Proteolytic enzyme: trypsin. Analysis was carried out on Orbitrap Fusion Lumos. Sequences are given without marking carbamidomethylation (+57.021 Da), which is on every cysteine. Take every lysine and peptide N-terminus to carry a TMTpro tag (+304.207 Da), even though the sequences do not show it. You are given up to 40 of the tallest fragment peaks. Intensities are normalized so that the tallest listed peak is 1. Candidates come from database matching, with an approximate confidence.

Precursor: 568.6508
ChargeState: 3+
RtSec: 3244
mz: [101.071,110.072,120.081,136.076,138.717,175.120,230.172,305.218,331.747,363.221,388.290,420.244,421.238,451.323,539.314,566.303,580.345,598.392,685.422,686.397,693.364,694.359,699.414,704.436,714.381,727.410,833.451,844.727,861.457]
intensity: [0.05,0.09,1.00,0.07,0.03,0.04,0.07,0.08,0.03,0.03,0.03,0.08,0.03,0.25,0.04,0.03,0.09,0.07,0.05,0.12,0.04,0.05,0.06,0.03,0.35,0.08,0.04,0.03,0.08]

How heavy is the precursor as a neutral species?
M = (m/z − 1.00728) × 3 = 1702.931 Da.

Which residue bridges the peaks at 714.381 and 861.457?
Subtraction gives 147.076, which matches the residue mass of phenylalanine (F) (147.068).

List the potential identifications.
DFFFASSFK (99%)

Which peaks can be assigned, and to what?
120.081 -> imm F, 305.218 -> intact tag, 420.244 -> b1, 451.323 -> y1, 539.314 -> a2, 598.392 -> y2, 685.422 -> y3, 714.381 -> b3, 833.451 -> a4, 861.457 -> b4

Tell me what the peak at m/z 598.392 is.
m/z 598.392 is due to y2, that is, the last 2 residues (FK), charge 1+.

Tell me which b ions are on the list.
b1, b3 and b4.

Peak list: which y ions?
y1, y2 and y3.